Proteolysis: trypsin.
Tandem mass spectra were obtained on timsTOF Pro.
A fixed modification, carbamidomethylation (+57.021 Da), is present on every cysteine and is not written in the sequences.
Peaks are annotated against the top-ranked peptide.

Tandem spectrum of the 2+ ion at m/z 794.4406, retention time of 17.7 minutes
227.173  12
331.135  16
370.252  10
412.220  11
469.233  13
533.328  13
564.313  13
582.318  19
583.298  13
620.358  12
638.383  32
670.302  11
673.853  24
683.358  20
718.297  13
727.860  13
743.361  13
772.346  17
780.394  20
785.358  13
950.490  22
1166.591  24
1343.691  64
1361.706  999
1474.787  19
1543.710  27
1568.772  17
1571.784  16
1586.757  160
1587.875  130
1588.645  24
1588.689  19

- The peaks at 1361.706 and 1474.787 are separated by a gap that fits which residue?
  Difference 113.081, in line with leucine or isoleucine (L/I) (residue mass 113.084).

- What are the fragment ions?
  533.328 [y5+], 620.358 [y6+ +S], 780.394 [y7+ +C], 950.490 [y9+ +GI], 583.298 [y11++ +NT], 1361.706 [y13+ +PV], 1474.787 [y14+ +I], 227.173 [b2+ +LI], 638.383 [b6+], 1343.691 [y13-H2O+], 1587.875 [precursor+], 412.220 [int PVNT], 582.318 [int PVNTGI]

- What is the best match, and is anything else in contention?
  LIPVNTGICSTITAK (very high)